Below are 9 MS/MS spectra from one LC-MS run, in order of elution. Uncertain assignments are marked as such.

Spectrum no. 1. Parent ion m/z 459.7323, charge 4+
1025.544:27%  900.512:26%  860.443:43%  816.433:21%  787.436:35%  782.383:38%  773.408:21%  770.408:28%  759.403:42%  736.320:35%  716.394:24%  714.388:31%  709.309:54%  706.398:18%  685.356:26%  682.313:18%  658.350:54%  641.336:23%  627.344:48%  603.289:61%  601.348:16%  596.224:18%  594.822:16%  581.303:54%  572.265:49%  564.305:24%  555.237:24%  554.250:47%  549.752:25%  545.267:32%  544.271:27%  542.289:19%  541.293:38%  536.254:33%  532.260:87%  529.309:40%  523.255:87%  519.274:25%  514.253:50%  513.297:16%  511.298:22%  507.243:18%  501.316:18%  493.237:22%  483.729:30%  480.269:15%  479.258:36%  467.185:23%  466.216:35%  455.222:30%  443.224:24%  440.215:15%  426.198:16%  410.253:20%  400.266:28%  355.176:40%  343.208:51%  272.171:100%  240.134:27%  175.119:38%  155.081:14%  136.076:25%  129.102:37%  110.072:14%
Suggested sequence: KGEQELPGLTTEEKPR and an aluminium ion in place of three protons (+23.958 Da), position not fixed by the fragments
Conf.: probable, 90%
Protein match: 40S ribosomal protein S6 (PPAR00522_LOCUS1364, A0A7S0UK36)
Interpreted peaks:
175.119 → y1
272.171 → y2
400.266 → y3
529.309 → y4
658.350 → y5
759.403 → y6
860.443 → y7
564.305 → y10 2+
443.224 → b4
596.224 → b5
709.309 → b6
511.298 → y4-H2O
426.198 → b4-NH3

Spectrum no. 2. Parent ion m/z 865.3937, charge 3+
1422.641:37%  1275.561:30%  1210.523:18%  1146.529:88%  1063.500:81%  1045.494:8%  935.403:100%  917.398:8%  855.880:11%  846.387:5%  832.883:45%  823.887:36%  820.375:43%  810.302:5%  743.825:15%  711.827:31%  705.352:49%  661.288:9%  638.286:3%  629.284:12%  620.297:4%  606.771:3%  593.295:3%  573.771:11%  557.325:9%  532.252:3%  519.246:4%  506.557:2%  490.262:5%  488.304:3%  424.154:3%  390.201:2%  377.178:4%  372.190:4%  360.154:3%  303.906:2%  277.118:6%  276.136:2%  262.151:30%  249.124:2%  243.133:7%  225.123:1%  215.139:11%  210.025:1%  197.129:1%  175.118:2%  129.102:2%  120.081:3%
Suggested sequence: unidentified

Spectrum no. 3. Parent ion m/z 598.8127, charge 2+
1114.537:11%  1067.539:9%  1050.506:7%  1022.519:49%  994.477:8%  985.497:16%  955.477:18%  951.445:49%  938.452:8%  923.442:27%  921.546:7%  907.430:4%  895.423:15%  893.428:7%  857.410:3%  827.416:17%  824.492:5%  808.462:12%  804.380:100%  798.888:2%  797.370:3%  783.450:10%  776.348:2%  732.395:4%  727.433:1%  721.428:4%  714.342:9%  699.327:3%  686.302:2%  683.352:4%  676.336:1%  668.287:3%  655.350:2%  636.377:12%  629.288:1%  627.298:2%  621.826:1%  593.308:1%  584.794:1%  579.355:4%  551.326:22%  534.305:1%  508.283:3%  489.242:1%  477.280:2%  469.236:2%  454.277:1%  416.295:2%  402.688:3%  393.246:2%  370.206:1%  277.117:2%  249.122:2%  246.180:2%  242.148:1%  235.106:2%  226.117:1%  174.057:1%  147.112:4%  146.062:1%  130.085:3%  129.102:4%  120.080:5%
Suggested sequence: AGIQLSPDFVK with a sodium ion in place of a proton (+21.982 Da) (unlocalised)
Conf.: probable, 90%
Interpreted peaks:
147.112 → y1
246.180 → y2
393.246 → y3
714.342 → y6
827.416 → y7
955.477 → y8
242.148 → b3
370.206 → b4
804.380 → b8
951.445 → b9
1050.506 → b10
129.102 → y1-H2O
130.085 → y1-NH3
938.452 → y8-NH3
469.236 → y8-H2O 2+
1022.519 → a10
120.080 → F immonium

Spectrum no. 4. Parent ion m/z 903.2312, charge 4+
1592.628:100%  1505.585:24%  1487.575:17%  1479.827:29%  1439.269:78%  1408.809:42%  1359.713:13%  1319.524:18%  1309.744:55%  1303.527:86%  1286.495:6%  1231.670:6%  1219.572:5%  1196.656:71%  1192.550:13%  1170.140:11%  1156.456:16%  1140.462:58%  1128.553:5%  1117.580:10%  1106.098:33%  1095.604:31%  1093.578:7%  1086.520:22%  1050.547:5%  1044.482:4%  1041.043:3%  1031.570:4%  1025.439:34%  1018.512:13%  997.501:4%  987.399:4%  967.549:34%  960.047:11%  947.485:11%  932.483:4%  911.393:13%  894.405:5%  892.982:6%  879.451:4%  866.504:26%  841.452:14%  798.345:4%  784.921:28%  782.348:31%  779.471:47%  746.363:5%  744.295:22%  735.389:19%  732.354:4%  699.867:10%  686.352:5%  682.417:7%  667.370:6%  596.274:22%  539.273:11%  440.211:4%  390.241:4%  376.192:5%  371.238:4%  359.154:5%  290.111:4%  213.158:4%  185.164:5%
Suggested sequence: ISSETDVPVDGAVKPDITPAHAVLTQTSPPTIPVR selected as M+1
Conf.: probable, 90%
Protein match: Methionine aminopeptidase 2 (PPAR00522_LOCUS16391, A0A7S0YJQ9)
Interpreted peaks:
371.238 → y3
682.417 → y6
779.471 → y7
390.241 → y7 2+
866.504 → y8
967.549 → y9
1095.604 → y10
1196.656 → y11
1309.744 → y12
1408.809 → y13
1479.827 → y14
892.982 → y17 2+
1106.098 → y21 2+
1170.140 → y22 2+
1439.269 → y28 2+
732.354 → b7
699.867 → b14 2+
185.164 → internal-VL-CO
213.158 → internal-VL
440.211 → internal-PVDGA

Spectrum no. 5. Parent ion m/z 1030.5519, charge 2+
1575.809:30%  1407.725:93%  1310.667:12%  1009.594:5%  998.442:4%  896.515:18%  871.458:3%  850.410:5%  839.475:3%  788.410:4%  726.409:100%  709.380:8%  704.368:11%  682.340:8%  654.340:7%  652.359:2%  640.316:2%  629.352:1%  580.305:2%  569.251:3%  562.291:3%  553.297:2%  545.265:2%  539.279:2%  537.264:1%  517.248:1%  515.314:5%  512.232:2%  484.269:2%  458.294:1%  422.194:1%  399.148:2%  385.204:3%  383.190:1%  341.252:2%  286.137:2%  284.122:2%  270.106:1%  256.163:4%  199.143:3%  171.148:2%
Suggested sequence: VVGIDPAPGDELGIPNGPTIK selected as M+1
Conf.: secure, 99%
Protein match: Large ribosomal subunit protein bL21m (PPAR00522_LOCUS7026, A0A7S0USA9)
Interpreted peaks:
458.294 → y4
515.314 → y5
629.352 → y6
726.409 → y7
839.475 → y8
896.515 → y9
1009.594 → y10
1310.667 → y13
1407.725 → y14
704.368 → y14 2+
1575.809 → y16
788.410 → y16 2+
199.143 → b2
256.163 → b3
484.269 → b5
652.359 → b7
709.380 → y7-NH3
171.148 → a2
270.106 → internal-PGD
284.122 → internal-DPA
286.137 → internal-GID
383.190 → internal-GIDP
385.204 → internal-VGID
399.148 → internal-PGDE
512.232 → internal-PGDEL
569.251 → internal-PGDELG
580.305 → internal-PNGPTI

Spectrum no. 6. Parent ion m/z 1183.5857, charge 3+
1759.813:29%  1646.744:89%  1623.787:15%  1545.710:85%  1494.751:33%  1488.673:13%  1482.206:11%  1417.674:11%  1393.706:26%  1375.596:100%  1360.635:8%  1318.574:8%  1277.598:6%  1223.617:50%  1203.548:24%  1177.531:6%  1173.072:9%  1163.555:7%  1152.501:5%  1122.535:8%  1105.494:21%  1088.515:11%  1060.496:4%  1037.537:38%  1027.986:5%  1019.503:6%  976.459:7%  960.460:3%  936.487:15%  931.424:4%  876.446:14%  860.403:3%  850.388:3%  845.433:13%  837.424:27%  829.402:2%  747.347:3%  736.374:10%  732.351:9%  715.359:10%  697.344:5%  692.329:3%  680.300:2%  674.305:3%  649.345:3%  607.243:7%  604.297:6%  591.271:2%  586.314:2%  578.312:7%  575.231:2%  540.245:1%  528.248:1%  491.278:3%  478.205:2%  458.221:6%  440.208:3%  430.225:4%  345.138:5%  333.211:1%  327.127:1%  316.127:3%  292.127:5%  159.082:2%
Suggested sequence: no peptide assigned

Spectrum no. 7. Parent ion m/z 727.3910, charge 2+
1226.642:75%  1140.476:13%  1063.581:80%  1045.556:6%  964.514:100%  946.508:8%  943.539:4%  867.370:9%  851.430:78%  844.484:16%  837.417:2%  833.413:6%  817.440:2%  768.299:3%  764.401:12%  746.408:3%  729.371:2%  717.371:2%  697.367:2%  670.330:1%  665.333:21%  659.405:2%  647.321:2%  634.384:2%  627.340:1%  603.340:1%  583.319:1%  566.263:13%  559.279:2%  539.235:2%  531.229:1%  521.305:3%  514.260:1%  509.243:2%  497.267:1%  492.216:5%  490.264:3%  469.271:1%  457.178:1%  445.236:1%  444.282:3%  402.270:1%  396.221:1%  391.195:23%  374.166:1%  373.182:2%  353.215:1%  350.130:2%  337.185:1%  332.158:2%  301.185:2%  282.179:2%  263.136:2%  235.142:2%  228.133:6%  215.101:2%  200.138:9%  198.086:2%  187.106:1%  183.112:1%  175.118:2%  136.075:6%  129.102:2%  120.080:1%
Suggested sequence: NLYVISVVGW(kyn)GSR
Conf.: probable, 85%
Protein match: 60S ribosomal protein L23 (PPAR00522_LOCUS13739, A0A7S0YIV3)
Interpreted peaks:
175.118 → y1
509.243 → y4
566.263 → y5
665.333 → y6
764.401 → y7
851.430 → y8
964.514 → y9
1063.581 → y10
1226.642 → y11
228.133 → b2
391.195 → b3
490.264 → b4
603.340 → b5
492.216 → y4-NH3
647.321 → y6-H2O
833.413 → y8-H2O
946.508 → y9-H2O
373.182 → b3-H2O
374.166 → b3-NH3
200.138 → a2
187.106 → internal-SV
235.142 → internal-YV-CO
263.136 → internal-YV
136.075 → Y immonium

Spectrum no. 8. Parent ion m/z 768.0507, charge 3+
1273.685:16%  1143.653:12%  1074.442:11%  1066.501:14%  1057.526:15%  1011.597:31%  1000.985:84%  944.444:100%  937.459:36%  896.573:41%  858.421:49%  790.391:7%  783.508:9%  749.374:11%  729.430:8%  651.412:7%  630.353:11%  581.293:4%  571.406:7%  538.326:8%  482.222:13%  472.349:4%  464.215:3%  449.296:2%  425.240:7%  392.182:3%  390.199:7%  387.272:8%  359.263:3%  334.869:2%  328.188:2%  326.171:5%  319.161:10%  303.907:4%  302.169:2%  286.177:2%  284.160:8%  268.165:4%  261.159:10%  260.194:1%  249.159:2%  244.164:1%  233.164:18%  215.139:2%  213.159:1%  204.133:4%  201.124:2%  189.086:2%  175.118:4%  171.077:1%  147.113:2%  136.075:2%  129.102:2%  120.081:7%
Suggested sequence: STILGDTISNVLEFC(cam)GADVLR, carrying a sodium ion in place of a proton (+21.982 Da) at an undetermined site
Conf.: uncertain, 40%
Interpreted peaks:
175.118 → y1
387.272 → y3
630.353 → y6
790.391 → y7
937.459 → y8
858.421 → y15 2+
944.444 → y17 2+
1000.985 → y18 2+
1057.526 → y19 2+
189.086 → b2
302.169 → b3
171.077 → b2-H2O
284.160 → b3-H2O
201.124 → internal-IS
213.159 → internal-VL
215.139 → internal-TI
328.188 → internal-DVL
120.081 → F immonium

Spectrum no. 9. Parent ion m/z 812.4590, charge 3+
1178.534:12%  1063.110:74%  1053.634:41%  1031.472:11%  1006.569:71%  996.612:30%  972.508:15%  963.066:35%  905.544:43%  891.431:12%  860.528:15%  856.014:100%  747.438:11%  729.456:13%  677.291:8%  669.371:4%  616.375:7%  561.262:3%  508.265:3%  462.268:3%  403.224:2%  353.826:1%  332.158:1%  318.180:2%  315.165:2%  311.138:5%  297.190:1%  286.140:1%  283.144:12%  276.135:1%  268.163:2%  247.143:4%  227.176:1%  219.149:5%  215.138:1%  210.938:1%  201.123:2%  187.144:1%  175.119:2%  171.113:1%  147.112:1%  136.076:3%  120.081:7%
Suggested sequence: no reliable match

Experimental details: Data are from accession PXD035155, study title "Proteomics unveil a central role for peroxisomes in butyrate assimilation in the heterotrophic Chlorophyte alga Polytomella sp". The biological material was derived from Polytomella sp. SAG 198.80. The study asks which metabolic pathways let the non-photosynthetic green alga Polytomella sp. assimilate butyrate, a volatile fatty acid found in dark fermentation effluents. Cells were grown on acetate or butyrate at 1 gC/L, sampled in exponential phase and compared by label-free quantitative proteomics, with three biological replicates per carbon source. Recorded for this sample: strain: SAG 198.80; material: cells; medium: HAP medium with acetate (1 gC/L); time: exponential growth phase. Enzyme used for proteolysis: trypsin. MS/MS acquired on Q Exactive HF.